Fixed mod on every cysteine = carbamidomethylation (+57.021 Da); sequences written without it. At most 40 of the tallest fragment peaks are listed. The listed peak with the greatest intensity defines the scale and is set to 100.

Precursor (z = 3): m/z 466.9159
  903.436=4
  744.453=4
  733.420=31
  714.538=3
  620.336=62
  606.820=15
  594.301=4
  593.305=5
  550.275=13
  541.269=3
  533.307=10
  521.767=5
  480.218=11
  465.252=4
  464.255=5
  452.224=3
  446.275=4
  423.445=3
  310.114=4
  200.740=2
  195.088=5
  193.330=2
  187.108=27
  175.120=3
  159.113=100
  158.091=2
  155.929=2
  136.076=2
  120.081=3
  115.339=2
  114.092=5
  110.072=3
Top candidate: SVLGN[Deamidated]GHLSSLGTR
Estimated confidence: confident, 99%
Formula: C58H99N19O21 | Error: -0.3 ppm | Cleavages seen: 9 of 13 | Precursor neutral mass: 1397.726 Da
What each peak is: y1 = 175.120, y4 = 446.275, y5 = 533.307, y6 = 620.336, y7 = 733.420, y9++ = 464.255, y10++ = 521.767, y11++ = 550.275, y12++ = 606.820, b2 = 187.108, y1-NH3 = 158.091, y11-H2O++ = 541.269, a2 = 159.113, int GH = 195.088, int N[Deamidated]GH = 310.114, imm(H) = 110.072

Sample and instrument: The sample is from Homo sapiens. Digestion of the proteins employed trypsin. Ion dissociation was performed by HCD.